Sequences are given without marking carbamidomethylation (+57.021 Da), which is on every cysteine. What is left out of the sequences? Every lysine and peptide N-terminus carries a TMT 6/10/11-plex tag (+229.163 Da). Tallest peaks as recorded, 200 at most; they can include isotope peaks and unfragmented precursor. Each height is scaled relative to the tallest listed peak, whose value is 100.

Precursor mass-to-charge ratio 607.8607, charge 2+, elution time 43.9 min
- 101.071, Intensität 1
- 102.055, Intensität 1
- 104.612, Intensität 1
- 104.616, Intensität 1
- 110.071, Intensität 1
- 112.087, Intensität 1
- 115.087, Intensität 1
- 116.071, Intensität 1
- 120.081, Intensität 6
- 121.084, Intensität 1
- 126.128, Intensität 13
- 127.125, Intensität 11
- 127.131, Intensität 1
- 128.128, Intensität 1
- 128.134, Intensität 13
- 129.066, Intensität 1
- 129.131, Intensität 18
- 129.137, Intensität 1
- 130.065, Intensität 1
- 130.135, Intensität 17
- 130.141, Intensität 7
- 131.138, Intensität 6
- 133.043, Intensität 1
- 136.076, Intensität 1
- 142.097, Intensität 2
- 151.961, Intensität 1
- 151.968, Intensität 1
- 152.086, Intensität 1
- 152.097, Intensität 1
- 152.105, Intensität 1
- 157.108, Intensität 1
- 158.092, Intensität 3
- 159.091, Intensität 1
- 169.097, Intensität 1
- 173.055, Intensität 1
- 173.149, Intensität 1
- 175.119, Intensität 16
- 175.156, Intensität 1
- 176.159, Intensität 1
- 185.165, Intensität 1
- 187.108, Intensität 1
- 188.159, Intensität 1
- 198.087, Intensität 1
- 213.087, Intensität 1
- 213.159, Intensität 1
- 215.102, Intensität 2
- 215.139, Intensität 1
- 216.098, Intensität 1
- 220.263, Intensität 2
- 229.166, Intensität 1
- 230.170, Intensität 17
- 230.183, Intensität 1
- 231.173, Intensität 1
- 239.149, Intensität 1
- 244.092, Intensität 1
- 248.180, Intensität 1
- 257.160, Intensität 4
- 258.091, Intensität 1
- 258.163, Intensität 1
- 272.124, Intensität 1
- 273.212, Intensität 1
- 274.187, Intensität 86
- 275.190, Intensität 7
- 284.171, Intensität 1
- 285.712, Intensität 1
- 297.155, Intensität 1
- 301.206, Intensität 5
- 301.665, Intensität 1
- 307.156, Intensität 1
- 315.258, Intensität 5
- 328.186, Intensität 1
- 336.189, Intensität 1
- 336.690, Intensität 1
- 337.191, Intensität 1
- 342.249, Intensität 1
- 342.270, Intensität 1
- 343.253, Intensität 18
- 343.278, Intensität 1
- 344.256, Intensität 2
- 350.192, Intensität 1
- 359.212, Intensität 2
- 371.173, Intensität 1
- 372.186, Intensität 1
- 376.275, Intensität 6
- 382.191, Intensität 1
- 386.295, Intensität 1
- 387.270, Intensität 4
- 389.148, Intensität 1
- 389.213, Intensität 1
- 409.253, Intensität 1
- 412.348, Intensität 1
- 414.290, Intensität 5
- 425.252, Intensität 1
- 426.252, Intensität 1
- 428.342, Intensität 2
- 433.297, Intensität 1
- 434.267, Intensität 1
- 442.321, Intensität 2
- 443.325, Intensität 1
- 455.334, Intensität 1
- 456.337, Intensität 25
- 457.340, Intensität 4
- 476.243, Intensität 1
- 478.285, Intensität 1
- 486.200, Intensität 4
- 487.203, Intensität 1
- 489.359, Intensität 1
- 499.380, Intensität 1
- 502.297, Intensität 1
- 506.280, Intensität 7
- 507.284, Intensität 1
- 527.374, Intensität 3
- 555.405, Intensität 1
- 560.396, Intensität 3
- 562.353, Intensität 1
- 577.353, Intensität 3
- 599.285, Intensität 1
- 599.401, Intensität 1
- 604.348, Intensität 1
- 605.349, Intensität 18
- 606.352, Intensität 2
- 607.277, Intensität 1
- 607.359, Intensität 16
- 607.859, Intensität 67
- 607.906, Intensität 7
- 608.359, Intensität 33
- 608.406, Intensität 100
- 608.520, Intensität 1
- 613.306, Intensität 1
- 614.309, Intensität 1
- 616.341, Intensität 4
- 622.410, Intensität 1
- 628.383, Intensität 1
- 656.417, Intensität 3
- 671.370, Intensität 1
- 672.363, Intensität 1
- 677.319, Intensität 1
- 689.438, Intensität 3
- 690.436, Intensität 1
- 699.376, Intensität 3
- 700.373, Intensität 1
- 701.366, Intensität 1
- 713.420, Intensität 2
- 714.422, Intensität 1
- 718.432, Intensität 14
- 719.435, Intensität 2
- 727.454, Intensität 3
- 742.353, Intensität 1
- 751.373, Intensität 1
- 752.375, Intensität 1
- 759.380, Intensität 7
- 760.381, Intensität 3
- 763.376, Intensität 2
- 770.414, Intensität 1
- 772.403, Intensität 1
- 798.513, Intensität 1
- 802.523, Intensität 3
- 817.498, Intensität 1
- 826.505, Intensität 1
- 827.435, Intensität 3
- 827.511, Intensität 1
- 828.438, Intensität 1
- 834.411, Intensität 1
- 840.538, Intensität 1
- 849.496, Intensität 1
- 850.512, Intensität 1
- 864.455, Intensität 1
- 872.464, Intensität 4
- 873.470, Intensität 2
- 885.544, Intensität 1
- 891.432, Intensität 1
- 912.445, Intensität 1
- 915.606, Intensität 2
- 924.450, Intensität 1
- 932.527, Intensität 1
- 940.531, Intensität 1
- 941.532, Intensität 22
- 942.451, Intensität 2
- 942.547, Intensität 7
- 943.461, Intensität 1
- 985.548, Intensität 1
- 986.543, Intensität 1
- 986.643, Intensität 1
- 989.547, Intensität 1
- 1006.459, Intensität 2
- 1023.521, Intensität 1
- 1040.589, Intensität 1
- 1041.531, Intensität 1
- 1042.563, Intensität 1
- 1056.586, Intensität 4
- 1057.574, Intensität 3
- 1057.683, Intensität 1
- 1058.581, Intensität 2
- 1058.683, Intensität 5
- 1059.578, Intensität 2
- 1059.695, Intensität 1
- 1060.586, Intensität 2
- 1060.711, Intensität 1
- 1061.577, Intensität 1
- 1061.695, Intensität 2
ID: IIPCLDVR 0.99
Modifications: only the fixed ones
Formula: C51[13C]4H96N13[15N]O14S
Calculated monoisotopic mass: 1213.7056 Da
Precursor mass error: +1.1 ppm
Bond coverage: 6 of 7
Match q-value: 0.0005
Residues whose order the peaks leave open: P3-C4
Annotated peaks:
y1	175.119
y2	274.187
y3	389.213
y4	502.297
y6	759.380
y7	872.464
b1	343.253
b2	456.337
b4	713.420
b5	826.505
b6	941.532
b7	1040.589
y1-H2O	157.108
y1-NH3	158.092
y2-NH3	257.160
y3-NH3	372.186
y6-NH3	742.353
a1	315.258
a2	428.342
a5	798.513
precursor^2	607.859
internal DV-CO	187.108
internal DV	215.102
internal PC	258.091
internal LDV	328.186
internal IPC	371.173
internal CLD	389.148
internal PCLD	486.200
imm. R-NH3	112.087
imm. C(cam)	133.043
whole tag	230.170
reporter	126.128
reporter	127.125
reporter	127.131
reporter	128.128
reporter	128.134
reporter	129.131
reporter	129.137
reporter	130.135
reporter	130.141
reporter	131.138
whole tag 13C	231.173
y2-NH3 13C	258.163
y2 13C	275.190
b1 13C	344.256
b2 13C	457.340
internal PCLD 13C	487.203
precursor^2 13C	608.359
b4 13C	714.422
y6 13C	760.381
b5 13C	827.511
y7 13C	873.470

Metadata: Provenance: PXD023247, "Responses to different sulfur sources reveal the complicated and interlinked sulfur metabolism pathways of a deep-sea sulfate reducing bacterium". Organism(s): Oceanidesulfovibrio marinus. Conditions of this sample: run type: fraction series; strain: CS1; material: cells. Digestion of the proteins employed trypsin. For these measurements the instrument was Q Exactive Plus and fragmentation was done by HCD.